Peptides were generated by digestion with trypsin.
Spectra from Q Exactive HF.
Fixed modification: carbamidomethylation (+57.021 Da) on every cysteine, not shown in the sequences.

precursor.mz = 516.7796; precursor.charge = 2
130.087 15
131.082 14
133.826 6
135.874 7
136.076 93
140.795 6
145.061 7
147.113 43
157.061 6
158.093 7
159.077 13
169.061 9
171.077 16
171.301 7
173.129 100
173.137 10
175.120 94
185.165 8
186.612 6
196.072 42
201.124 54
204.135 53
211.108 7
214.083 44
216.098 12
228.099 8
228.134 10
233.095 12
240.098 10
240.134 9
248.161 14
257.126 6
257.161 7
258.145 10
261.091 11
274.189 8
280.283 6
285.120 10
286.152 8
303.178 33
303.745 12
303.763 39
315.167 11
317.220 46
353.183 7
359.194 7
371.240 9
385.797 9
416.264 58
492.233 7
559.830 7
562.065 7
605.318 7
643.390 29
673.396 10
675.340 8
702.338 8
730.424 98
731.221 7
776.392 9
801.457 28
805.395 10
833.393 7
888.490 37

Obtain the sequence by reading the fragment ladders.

The precursor has m/z 516.7796 and charge 2+, which gives a neutral mass of 1031.545 Da.

y series, reading in from the C-terminus, initial value water plus a proton (19.018):
y1 175.120: +156.102 = R
y2 303.178: +128.058 = Q
y3 416.264: +113.086 = L/I
y5 643.390: +227.126 = a gap that could be A + R, or L/I + N, or Q + V
y6 730.424: +87.034 = S
y7 801.457: +71.033 = A
y8 888.490: +87.033 = S
End of the y ladder to MH+: 144.06 = a gap that could be G + S

Combined: [gap 144.06]SAS[gap 227.126]LQR. These steps give only the mass of each gap. L is written for L/I.

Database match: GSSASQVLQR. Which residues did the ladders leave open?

Gap 144.06 -> GS (144.053)
Gap 227.126 -> QV (227.127)
Its calculated mass is 1031.536 Da, and the precursor gives 1031.545.

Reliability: 0.99
What each peak is: 145.061 [b2] | 158.093 [y1-NH3] | 175.120 [y1] | 214.083 [b3-H2O] | 285.120 [b4-H2O] | 286.152 [y2-NH3] | 303.178 [y2] | 315.167 [internal SQV] | 416.264 [y3] | 643.390 [y5] | 730.424 [y6] | 801.457 [y7] | 888.490 [y8]